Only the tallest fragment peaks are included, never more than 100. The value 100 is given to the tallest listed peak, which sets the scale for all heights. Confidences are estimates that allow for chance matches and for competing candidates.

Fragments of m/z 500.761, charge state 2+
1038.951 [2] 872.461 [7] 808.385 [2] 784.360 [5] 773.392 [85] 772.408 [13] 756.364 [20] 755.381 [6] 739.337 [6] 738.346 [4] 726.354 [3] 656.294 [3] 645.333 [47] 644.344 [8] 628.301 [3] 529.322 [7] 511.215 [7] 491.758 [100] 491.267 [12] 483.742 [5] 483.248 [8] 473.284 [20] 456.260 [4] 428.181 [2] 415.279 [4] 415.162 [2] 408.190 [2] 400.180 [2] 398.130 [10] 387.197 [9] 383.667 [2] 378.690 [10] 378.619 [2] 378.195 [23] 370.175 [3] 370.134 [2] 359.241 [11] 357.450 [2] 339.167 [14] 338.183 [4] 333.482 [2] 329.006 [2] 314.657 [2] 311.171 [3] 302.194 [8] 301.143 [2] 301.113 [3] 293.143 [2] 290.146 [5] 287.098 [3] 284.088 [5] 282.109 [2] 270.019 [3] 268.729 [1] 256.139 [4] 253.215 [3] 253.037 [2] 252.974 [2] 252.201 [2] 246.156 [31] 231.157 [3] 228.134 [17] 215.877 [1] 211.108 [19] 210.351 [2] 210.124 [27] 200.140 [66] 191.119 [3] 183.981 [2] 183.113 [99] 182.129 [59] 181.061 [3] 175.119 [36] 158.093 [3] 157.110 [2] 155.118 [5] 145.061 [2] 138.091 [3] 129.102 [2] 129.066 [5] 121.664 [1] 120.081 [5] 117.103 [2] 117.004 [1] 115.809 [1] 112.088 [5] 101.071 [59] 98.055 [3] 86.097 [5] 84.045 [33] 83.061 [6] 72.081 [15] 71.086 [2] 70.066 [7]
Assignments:
175.119  y1 +R
246.156  y2 +A
359.241  y3 +L
473.284  y4 +N
645.333  y5 +D(cam)
773.392  y6 +Q
387.197  y6(2+)
872.461  y7 +V
228.134  b2 +QV
157.110  y1-18
158.093  y1-17
456.260  y4-17
628.301  y5-17
314.657  y5-17(2+)
756.364  y6-17
378.195  y6-18(2+)
378.690  y6-17(2+)
210.124  b2-18
211.108  b2-17
338.183  b3-18
339.167  b3-17
511.215  b4-17
738.346  b6-17
101.071  a1
200.140  a2
491.758  parent-18(2+)
287.098  int(D(cam)N)
301.113  int(QD(cam))
72.081  immonium V
84.045  immonium Q-17
86.097  immonium L/I
112.088  immonium R-17
Peptide call: QVQD(cam)NLAR [0.90]
Matched intensity: 65%; Bonds covered: 7 of 7

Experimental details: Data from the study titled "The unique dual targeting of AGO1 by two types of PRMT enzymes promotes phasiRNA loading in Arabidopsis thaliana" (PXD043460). Sampled organism(s): Arabidopsis thaliana. The study examines arginine methylation of the Arabidopsis silencing effector AGO1 and the PRMT enzymes responsible. An AGO1 protein band excised from SDS-PAGE was digested and analysed by LC-MS/MS to map symmetric and asymmetric arginine dimethylation sites. The sample: extract: in-gel trypsin digest. Protease for the digest: trypsin. MS instrument: Q Exactive.